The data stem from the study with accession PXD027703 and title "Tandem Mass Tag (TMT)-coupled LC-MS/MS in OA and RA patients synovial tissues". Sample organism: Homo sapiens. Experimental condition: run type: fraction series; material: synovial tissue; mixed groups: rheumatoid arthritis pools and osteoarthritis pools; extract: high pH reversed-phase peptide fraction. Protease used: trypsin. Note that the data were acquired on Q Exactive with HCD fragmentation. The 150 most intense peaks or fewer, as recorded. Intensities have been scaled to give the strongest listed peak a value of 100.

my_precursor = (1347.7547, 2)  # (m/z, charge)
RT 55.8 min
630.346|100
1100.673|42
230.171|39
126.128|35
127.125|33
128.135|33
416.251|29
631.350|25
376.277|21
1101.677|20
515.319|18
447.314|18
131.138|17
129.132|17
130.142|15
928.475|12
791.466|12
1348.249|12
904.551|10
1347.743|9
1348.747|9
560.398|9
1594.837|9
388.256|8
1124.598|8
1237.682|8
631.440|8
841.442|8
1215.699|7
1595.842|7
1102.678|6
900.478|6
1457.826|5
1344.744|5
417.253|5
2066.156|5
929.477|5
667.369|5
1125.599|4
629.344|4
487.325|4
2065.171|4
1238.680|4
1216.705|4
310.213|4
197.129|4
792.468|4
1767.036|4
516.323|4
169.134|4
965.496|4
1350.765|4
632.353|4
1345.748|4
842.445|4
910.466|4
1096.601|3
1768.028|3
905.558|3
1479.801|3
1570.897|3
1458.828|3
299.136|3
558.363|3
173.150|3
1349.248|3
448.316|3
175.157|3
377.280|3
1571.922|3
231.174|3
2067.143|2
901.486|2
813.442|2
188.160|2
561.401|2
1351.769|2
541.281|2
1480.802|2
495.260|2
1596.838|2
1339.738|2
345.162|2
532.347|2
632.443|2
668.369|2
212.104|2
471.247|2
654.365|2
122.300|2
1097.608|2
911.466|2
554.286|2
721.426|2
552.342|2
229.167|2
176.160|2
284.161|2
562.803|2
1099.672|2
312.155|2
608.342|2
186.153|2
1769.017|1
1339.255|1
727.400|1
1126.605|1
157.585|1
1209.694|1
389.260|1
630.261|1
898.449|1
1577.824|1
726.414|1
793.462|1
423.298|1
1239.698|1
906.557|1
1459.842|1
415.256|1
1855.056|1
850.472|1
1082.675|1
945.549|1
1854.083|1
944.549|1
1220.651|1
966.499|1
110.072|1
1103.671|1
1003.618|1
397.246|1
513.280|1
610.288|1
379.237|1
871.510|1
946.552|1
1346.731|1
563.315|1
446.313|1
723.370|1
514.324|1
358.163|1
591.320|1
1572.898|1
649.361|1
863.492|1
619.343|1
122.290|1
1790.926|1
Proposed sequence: [TMT6plex]-WVDPNSPVLLEDPVLC[Carbamidomethyl]ALAK[TMT6plex], probability 99%
Modifications: a TMT 6/10/11-plex tag on the N-terminus, carbamidomethylation on C16 and a TMT 6/10/11-plex tag on K20
Molecular formula: C118[13C]8H202N26[15N]2O34S
Theoretical neutral mass: 2693.4868 Da
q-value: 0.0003
Fragment matches:
630.35  b3
1100.67  y8
230.17  intact tag
126.13  reporter
127.13  reporter
128.14  reporter
416.25  b1
631.35  b3 isotope
376.28  y1
1101.68  y8 isotope
515.32  b2
447.31  y2
131.14  reporter
129.13  reporter
130.14  reporter
928.48  b6
791.47  y5
904.55  y6
560.40  y3
1594.84  b12
388.26  a1
1124.60  b8
1237.68  b9
631.44  y4
841.44  b5
1215.70  y9
1595.84  b12 isotope
1102.68  y8 2nd isotope
900.48  a6
1457.83  y11
1344.74  y10
417.25  b1 isotope
929.48  b6 isotope
667.37  int PVLLED
1125.60  b8 isotope
487.33  a2
2065.17  y17
1238.68  b9 isotope
1216.71  y9 isotope
310.21  int PVL
197.13  int PV
792.47  y5 isotope
1767.04  y14
516.32  b2 isotope
169.13  int PV-CO
1350.77  b10
632.35  b3 2nd isotope
1345.75  y10 isotope
842.45  b5 isotope
910.47  b6-H2O
1096.60  a8
1768.03  y14 isotope
905.56  y6 isotope
1479.80  b11
1458.83  y11 isotope
299.14  int PNS
448.32  y2 isotope
377.28  y1 isotope
231.17  intact tag isotope
901.49  a6 isotope
813.44  a5
561.40  y3 isotope
1351.77  b10 isotope
541.28  int PVLC[Carbamidomethyl]A
1480.80  b11 isotope
495.26  int PNSPV
1596.84  b12 2nd isotope
345.16  int LC[Carbamidomethyl]A
632.44  y4 isotope
668.37  int PVLLED isotope
212.10  int PN
471.25  int LLED
654.37  int PVLC[Carbamidomethyl]AL
1097.61  a8 isotope
911.47  b6-H2O isotope
552.34  int PVLLE
284.16  int SPV
312.16  int VDP
608.34  int PNSPVL
1769.02  y14 2nd isotope
727.40  b4
1126.61  b8 2nd isotope
1209.69  a9
389.26  a1 isotope
423.30  int PVLL
906.56  y6 2nd isotope
1459.84  y11 2nd isotope
1220.65  b9-NH3
1003.62  y7
397.25  int SPVL
358.16  int LED